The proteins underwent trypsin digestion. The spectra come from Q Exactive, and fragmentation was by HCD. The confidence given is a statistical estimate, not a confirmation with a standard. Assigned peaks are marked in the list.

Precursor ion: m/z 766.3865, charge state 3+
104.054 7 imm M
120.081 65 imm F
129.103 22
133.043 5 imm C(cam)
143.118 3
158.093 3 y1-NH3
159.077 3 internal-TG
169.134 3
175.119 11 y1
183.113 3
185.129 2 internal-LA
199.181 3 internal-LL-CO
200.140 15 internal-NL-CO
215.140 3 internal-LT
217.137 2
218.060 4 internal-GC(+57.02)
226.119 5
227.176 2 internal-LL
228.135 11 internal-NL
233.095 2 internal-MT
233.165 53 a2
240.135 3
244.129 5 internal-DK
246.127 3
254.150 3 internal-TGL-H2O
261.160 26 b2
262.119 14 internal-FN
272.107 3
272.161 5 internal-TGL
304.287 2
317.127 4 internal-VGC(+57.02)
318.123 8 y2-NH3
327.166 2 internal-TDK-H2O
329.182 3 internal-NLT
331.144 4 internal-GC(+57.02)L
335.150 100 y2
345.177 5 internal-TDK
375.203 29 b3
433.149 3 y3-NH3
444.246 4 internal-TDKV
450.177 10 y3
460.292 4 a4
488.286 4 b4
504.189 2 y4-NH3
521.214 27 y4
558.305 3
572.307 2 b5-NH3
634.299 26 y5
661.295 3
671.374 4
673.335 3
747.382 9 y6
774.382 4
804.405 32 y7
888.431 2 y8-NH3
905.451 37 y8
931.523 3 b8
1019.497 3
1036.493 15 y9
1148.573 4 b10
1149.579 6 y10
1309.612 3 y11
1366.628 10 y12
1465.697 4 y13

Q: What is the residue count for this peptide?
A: Number of residues: 20.

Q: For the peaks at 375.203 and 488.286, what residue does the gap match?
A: The gap equals 113.083 and corresponds to leucine or isoleucine (L/I), which has a residue mass of 113.084.

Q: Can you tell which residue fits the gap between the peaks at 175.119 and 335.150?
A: Measured gap 160.031 versus residue mass 160.031: a match to cysteine (C) with carbamidomethylation.

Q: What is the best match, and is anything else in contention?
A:
  LFNLTDKVGC(+57.02)LMTGLLADC(+57.02)R, high, 99%